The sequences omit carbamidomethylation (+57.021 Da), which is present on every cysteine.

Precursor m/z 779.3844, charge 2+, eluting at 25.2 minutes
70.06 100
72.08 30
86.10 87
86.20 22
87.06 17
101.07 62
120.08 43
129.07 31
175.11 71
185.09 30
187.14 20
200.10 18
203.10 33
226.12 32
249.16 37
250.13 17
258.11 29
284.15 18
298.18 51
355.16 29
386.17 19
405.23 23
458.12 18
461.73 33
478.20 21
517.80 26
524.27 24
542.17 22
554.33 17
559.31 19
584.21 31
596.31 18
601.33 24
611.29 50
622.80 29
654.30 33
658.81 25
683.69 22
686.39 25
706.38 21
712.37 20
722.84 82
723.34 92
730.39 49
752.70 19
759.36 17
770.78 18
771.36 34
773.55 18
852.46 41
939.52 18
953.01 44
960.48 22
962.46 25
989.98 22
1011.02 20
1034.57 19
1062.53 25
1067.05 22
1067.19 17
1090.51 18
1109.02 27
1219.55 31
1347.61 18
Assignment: IPQEQGFFSYWR, 0.99
PTMs: none; Formula: C75H100N18O19; Precursor mass error: +8.4 ppm; Intensity explained: 32%; Bonds covered: 6 of 11; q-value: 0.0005; Protein match: ADP/ATP translocase (SLC25A31, F7DPW3); Organism: Equus caballus; Neutral mass: 1556.754 Da
Annotated peaks: y4 = 611.29; y7 = 962.46; y8 = 1090.51; y9 = 1219.55; y10 = 1347.61; y11 2+ = 722.84; b5 = 596.31; internal QEQ = 386.17; immonium P = 70.06; immonium L/I = 86.10; immonium Q = 101.07; immonium F = 120.08; y11 2+ 13C = 723.34

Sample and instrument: Organism of origin: Equus caballus. The sample: material: spermatozoa; method: reversed-phase UHPLC, positive ESI, Q-TOF, auto MS/MS, label-free. Proteolytic enzyme: trypsin. Fragmentation by CID.